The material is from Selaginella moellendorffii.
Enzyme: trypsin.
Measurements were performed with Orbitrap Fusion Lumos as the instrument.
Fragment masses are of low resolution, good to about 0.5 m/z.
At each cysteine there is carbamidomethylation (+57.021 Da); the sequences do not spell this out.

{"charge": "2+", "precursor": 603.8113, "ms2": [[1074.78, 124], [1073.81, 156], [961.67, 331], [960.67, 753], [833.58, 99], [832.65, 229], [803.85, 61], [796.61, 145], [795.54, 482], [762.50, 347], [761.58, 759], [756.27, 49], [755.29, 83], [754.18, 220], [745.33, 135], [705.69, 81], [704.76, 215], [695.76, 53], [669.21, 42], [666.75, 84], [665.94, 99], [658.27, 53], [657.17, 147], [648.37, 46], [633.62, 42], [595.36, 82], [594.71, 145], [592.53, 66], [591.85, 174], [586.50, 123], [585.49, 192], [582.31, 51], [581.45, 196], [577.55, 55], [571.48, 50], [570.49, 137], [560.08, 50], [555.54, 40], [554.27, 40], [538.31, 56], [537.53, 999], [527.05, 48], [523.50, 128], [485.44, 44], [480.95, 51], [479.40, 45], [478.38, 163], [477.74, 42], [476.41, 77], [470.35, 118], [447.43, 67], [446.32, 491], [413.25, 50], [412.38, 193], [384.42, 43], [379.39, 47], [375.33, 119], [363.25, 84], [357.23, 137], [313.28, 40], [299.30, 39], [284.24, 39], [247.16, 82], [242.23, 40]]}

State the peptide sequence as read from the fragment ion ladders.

The precursor, m/z 603.8113 with charge state 2+, has neutral mass 1205.608 Da.

The y-ion series, read from the C-terminus, with a start of 19.018 (water plus a proton):
y2 247.16: +228.14 = a gap that fits D + L/I, or E + V, or M + P, or N + N (order open)
y3 375.33: +128.17 = K/Q
y4 446.32: +70.99 = A
y6 795.54: +349.22 = a gap that fits W + Y (order open)
What is left from the last y ion to MH+: 411.08 = residues not identified by this step

b ions read from the N-terminal end; the starting point is a proton (1.007):
b2 242.23: +241.22 = a gap that fits K/Q + L/I (order open)
b3 299.30: +57.07 = G
b4 412.38: +113.08 = L/I
b6 761.58: +349.20 = a gap that fits W + Y (order open)
b7 832.65: +71.07 = A
b8 960.67: +128.02 = K/Q
b9 1073.81: +113.14 = L/I
End of the b ladder to MH+ - H2O: 114.79 = D

Putting the steps together: (241.22 Da)GL(349.20 Da)A(K/Q)LD. This is not a full sequence. L is written for L/I.

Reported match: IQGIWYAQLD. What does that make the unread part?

IQ accounts for the 241.22 gap (calc. 241.143).
WY accounts for the 349.20 gap (calc. 349.143).
Whole peptide: calculated 1205.608 Da, measured 1205.608.

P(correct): 99%
Explained peaks:
247.16,y2
375.33,y3
446.32,y4
795.54,y6
242.23,b2
299.30,b3
412.38,b4
761.58,b6
832.65,b7
960.67,b8
1073.81,b9
357.23,y3-H2O
581.45,b5-NH3
384.42,a4
570.49,a5
413.25,b4 isotope
447.43,y4 isotope
582.31,b5-NH3 isotope
762.50,b6 isotope
796.61,y6 isotope
833.58,b7 isotope
961.67,b8 isotope
1074.78,b9 isotope